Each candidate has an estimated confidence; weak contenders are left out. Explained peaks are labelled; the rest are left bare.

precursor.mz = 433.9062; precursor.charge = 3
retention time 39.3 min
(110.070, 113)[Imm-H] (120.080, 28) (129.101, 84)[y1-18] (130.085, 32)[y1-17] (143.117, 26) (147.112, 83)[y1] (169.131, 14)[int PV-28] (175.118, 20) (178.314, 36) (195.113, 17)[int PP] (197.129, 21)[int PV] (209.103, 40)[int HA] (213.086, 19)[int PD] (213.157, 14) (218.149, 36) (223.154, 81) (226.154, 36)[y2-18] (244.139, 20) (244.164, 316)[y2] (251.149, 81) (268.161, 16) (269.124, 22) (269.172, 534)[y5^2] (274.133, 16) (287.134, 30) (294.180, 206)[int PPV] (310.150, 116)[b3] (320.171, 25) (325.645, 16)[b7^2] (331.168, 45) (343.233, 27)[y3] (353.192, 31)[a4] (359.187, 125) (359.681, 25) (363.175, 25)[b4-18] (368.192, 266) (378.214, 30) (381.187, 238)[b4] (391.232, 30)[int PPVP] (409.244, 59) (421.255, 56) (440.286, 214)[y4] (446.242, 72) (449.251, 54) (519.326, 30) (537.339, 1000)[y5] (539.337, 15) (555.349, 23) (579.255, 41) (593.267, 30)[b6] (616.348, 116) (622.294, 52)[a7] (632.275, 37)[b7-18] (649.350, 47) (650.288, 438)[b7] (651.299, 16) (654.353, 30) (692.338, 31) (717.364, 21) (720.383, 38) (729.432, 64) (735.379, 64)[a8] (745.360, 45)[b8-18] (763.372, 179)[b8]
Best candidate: ATHAPDGLPPVPK
How sure: almost certain, 99%
Lower-ranked matches: none
PTMs: none | Bond coverage: 9 of 12 | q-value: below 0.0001 | Precursor neutral mass: 1298.697 Da | Cleavage: one end was not made by the enzyme

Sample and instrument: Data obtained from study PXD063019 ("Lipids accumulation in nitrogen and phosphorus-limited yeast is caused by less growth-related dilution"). Species in the dataset: Yarrowia lipolytica and Rhodotorula toruloides. Sample details: strain: IFO0880; material: cells; method: label-free data-dependent acquisition, Orbitrap Fusion Lumos. The protease used was trypsin. Fragmentation was done with HCD.